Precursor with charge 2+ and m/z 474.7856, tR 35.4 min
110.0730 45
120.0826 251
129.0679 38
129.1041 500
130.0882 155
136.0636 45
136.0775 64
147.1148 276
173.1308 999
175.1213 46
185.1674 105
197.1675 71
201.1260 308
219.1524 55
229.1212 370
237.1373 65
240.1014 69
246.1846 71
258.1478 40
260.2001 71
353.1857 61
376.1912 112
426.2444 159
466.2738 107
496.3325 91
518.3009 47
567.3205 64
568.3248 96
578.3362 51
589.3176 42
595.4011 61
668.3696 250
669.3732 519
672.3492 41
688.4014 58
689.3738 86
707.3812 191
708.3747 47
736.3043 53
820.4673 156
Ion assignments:
- 120.0826: imm. F
- 129.1041: y1-H2O
- 130.0882: y1-NH3
- 147.1148: y1
- 260.2001: y2
- 466.2738: precursor-NH3^2+
- 578.3362: y5
- 672.3492: b6-NH3
- 689.3738: b6
- 707.3812: y6
- 820.4673: y7
Likeliest peptide: KIEGNFLK (confidence 0.99)
PTMs: none; Formula: C44H73N11O12; Calculated monoisotopic mass: 947.5440 Da; Precursor mass error: +13.3 ppm; Matched intensity: 32%; Cleavages seen: 5 of 7; Observed mass: 947.557 Da

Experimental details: Recorded for this sample: material: bacterial cells; medium: meat simulation medium; time: exponential growth phase. The sample was digested using trypsin. Instrument used: Q Exactive HF-X. Fragmentation used: HCD.